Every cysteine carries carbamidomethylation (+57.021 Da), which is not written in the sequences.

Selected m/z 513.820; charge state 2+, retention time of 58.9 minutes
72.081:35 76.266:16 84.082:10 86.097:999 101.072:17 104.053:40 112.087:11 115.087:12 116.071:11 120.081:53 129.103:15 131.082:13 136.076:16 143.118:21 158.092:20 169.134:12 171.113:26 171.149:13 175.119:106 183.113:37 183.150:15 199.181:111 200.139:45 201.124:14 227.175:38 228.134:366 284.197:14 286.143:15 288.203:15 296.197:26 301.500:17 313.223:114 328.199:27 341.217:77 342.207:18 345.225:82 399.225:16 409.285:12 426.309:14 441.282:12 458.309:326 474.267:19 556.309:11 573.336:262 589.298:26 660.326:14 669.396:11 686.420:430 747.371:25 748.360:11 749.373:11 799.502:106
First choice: GGLILDIGLR
Certainty: 99%
Modified residues: none | Calculated mass: 1025.6233 Da | Intensity explained: 86% | Protein: 30S ribosomal protein S1 (rpsA, A0ABY6I3I2) | Position in protein: 139-148 | Measured neutral mass: 1025.625 Da | Residues the ladder does not order: G1-L3
Labelled peaks:
- 86.097: immonium L/I
- 112.087: immonium R-NH3
- 143.118: int GL-CO
- 158.092: y1-NH3
- 171.113: int GL
- 175.119: y1
- 199.181: int LI-CO
- 200.139: a3
- 227.175: int LI
- 228.134: b3
- 284.197: int GLI
- 288.203: y2
- 313.223: a4
- 328.199: y3-NH3
- 341.217: b4
- 345.225: y3
- 399.225: int LDIG
- 441.282: y4-NH3
- 458.309: y4
- 556.309: y5-NH3
- 573.336: y5
- 669.396: y6-NH3
- 686.420: y6
- 799.502: y7

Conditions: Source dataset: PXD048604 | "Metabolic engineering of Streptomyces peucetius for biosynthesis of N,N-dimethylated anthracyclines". Species of origin: Streptomyces peucetius subsp. caesius. Proteins were digested with trypsin. MS/MS on Q Exactive HF, fragmentation by HCD.